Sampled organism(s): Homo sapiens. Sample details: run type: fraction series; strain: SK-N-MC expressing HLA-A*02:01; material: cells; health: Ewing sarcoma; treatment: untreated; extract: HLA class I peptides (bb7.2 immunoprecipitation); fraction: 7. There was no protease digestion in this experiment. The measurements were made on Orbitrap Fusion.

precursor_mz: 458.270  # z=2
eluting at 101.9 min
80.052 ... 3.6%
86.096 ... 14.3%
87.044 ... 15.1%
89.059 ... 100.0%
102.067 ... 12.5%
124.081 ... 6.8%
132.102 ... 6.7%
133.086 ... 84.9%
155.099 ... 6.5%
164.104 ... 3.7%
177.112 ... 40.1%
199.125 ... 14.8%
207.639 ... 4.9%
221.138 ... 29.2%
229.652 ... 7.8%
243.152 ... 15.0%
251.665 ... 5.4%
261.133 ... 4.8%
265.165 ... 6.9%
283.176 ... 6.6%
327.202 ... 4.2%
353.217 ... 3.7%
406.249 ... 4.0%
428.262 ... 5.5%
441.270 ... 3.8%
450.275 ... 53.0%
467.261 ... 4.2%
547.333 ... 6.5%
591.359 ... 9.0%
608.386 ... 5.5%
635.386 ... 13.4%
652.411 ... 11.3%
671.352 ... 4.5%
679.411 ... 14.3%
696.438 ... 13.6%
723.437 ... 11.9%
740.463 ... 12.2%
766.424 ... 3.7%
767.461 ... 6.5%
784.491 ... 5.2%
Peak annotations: 132.102: y(1) | 671.352: b(7) | 467.261: b(6)-H2O | 766.424: b(8)-H2O | 86.096: imm. L/I
First choice: ATVAAAWLL
Assignment confidence: 65%
Competing matches: GAPGALGFLL, 10%
More than one sequence is compatible with the scan.
Observed mass: 914.525 Da